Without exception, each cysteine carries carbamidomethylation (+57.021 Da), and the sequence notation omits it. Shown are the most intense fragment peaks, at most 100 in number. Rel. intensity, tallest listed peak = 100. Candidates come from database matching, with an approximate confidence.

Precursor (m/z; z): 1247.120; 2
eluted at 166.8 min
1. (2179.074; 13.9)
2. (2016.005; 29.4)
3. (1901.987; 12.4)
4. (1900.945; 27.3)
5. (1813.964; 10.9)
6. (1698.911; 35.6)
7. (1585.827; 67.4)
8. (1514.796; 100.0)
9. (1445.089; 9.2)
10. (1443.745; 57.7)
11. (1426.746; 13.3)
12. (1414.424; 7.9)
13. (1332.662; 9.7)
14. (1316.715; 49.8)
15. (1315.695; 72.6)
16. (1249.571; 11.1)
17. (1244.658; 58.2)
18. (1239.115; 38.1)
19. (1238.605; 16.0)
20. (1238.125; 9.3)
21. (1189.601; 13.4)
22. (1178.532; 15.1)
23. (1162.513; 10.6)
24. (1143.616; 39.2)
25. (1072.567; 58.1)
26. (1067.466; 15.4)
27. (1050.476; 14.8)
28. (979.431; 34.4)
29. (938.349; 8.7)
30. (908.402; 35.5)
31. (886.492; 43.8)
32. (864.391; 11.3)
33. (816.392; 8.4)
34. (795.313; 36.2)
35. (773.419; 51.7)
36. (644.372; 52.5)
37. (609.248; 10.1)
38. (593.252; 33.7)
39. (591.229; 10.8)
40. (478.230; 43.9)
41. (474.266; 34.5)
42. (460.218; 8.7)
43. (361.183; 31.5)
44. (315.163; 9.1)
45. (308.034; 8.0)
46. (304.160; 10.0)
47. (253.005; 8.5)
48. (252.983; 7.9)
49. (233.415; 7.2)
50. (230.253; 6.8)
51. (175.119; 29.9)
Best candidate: DAKYDSDLAAQATAWIEGILGER (0.99)
Molecular formula: C109H169N29O38; Monoisotopic mass: 2492.2183 Da; Bond coverage: 20 of 22; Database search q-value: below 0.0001; Protein: Transgelin (NEMVEDRAFT_v1g161196, A7RPC0); Protein positions: 19-41; Organism: Nematostella vectensis; Measured neutral mass: 2492.225 Da
Ions assigned:
- 1514.796: y14
- 1315.695: y12
- 1585.827: y15
- 1244.658: y11
- 1072.567: y9
- 1443.745: y13
- 644.372: y6
- 773.419: y7
- 478.230: b4
- 886.492: y8
- 1143.616: y10
- 1239.115: parent-NH3^2 13C
- 795.313: b7
- 1698.911: y16
- 908.402: b8
- 474.266: y4
- 979.431: b9
- 593.252: b5
- 361.183: y3
- 175.119: y1
- 2016.005: y19
- 1900.945: y18
- 1238.605: parent-NH3^2
- 1178.532: b11
- 1050.476: b10
- 2179.074: y20
- 1189.601: y22^2
- 1426.746: y13-NH3
- 1249.571: b12
- 1813.964: y17
- 304.160: y2
- 1238.125: parent-H2O^2
- 315.163: b3
- 460.218: b4-H2O

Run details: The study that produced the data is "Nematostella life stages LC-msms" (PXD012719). Organism(s): Nematostella vectensis. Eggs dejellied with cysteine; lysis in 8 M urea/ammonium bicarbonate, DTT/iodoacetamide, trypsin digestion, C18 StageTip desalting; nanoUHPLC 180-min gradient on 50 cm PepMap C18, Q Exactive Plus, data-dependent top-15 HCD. Enzyme used for proteolysis: trypsin. Peptides were fragmented with HCD.